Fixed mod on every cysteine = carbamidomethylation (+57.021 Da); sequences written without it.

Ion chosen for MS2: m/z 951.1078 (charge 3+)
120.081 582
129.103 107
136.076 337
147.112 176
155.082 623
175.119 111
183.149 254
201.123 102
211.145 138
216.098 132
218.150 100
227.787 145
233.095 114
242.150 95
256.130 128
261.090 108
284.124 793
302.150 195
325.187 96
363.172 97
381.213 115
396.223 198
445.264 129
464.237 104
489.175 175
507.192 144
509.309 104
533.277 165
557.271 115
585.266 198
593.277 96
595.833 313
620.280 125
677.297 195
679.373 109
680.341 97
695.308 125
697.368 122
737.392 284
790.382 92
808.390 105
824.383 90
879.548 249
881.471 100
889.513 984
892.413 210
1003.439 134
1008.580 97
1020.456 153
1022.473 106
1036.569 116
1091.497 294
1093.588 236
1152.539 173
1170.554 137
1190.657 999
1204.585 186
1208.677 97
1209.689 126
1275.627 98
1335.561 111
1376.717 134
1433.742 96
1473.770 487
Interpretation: TEGSLEGCLDCLLQALAQNNAETSEK
P(correct): 0.90
PTMs: only the fixed ones
Chemical formula: C115H191N33O47S2
Precursor error: +0.1 ppm
Explained intensity: 13%
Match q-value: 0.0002
Neutral mass: 2850.302 Da
Matched peaks:
1091.497	y10
892.413	y8
1204.585	y11
147.112	y1
1020.456	y9
1003.439	y9-NH3
1335.561	b12
129.103	y1-H2O
464.237	y4
1275.627	y12
593.277	y5

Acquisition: Source organism: Mus musculus. Peptides were generated by digestion with trypsin. Which instrument and fragmentation? Orbitrap Exploris 480 and HCD.